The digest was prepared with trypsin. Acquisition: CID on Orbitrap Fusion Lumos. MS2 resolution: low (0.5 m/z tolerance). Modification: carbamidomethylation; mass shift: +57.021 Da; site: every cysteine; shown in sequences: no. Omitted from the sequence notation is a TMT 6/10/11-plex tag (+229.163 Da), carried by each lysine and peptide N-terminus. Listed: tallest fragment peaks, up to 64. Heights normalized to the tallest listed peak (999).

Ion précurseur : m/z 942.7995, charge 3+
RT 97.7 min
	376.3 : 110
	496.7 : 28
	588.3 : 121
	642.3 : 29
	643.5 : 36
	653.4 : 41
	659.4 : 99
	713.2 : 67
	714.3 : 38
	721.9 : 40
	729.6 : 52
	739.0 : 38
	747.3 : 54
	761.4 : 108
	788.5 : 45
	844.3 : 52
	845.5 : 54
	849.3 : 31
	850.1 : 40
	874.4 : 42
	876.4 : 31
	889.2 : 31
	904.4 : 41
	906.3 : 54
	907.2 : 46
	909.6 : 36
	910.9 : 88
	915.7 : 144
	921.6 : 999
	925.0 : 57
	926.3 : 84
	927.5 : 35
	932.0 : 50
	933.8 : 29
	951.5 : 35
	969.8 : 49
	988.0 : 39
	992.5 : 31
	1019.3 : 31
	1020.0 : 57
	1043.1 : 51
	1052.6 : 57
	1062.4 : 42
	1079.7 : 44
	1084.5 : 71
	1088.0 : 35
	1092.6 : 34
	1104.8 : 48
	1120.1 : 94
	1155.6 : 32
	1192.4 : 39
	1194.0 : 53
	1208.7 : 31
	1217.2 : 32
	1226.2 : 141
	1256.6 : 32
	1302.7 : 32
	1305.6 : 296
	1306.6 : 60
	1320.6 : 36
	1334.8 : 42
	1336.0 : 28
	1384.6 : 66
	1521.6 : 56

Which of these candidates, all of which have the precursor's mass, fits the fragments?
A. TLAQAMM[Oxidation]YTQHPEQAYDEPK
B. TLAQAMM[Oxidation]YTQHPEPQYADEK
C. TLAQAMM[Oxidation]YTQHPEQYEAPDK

Which one? C, TLAQAMM[Oxidation]YTQHPEQYEAPDK.

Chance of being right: 0.90
Other contenders: TLAQAM[Oxidation]MYTQHPEQYEAPDK (0.10)
Annotated peaks, taking the likeliest candidate: 376.3 y1, 588.3 y3, 642.3 y4-NH3, 643.5 b4, 659.4 y4, 721.9 y10^2, 761.4 b11^2, 788.5 y5, 845.5 b6, 874.4 b13^2, 951.5 y6, 992.5 b7, 1020.0 b15^2, 1079.7 y7, 1084.5 b16^2, 1092.6 y16^2, 1120.1 b17^2, 1155.6 b8, 1208.7 y8, 1226.2 b19^2, 1256.6 b9, 1305.6 y9, 1306.6 y9 13C, 1384.6 b10